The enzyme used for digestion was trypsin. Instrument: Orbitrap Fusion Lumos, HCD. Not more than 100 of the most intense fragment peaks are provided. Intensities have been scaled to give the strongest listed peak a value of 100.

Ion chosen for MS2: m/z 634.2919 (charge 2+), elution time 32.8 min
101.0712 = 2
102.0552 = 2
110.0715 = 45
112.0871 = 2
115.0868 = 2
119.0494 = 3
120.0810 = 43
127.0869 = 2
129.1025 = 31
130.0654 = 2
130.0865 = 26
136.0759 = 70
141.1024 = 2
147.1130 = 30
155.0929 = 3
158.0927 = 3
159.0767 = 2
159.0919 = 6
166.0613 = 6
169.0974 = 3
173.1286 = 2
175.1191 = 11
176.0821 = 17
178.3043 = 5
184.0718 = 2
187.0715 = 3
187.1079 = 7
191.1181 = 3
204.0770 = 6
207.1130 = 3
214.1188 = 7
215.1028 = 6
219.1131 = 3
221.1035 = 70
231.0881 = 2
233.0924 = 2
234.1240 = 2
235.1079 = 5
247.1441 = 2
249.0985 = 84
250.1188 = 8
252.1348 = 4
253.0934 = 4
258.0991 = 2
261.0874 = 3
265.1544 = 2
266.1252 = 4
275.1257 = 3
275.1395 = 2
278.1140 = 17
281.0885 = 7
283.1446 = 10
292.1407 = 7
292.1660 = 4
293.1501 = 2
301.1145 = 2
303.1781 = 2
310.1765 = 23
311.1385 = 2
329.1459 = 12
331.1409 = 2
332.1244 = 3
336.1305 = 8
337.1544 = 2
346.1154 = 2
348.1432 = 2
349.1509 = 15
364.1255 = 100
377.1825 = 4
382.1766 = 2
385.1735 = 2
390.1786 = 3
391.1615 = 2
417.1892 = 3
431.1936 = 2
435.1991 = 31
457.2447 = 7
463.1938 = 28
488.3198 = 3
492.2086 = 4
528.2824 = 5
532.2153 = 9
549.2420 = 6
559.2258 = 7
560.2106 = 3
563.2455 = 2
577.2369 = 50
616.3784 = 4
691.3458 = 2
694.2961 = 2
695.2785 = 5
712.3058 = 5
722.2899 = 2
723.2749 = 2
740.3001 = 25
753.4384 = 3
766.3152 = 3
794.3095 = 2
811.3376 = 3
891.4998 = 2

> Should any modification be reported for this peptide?
Yes, the peptide carries cyclisation to pyroglutamate on the N-terminus.

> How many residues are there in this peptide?
Its length is 10 residues.

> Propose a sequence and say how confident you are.
1. [-17.0265]-QHDVNYAFYK (very high)

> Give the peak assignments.
- immonium Q, 101.0712
- immonium H, 110.0715
- immonium F, 120.0810
- y1-18, 129.1025
- y1-17, 130.0865
- immonium Y, 136.0759
- y1, 147.1130
- int(DV-28), 187.1079
- int(AF-28), 191.1181
- int(YA-28), 207.1130
- int(VN), 214.1188
- int(DV), 215.1028
- int(AF), 219.1131
- a2, 221.1035
- b2-18, 231.0881
- int(YA), 235.1079
- b2, 249.0985
- int(NY-28), 250.1188
- int(HD), 253.0934
- int(NY), 278.1140
- int(FY-28), 283.1446
- y2-18, 292.1660
- y2-17, 293.1501
- y2, 310.1765
- int(FY), 311.1385
- int(DVN), 329.1459
- a3, 336.1305
- b3-18, 346.1154
- int(NYA), 349.1509
- b3, 364.1255
- int(VNY), 377.1825
- int(YAF), 382.1766
- a4, 435.1991
- y3, 457.2447
- b4, 463.1938
- int(DVNY), 492.2086
- y4, 528.2824
- a5, 549.2420
- b5-18, 559.2258
- b5-17, 560.2106
- b5, 577.2369
- y5, 691.3458
- a6, 712.3058
- b6-18, 722.2899
- b6-17, 723.2749
- b6, 740.3001
- b7-17, 794.3095
- b7, 811.3376

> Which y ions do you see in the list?
y1, y2, y3, y4 and y5.

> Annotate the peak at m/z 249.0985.
It is b2 at m/z 249.0985: the first 2 residues (QH), charge 1+.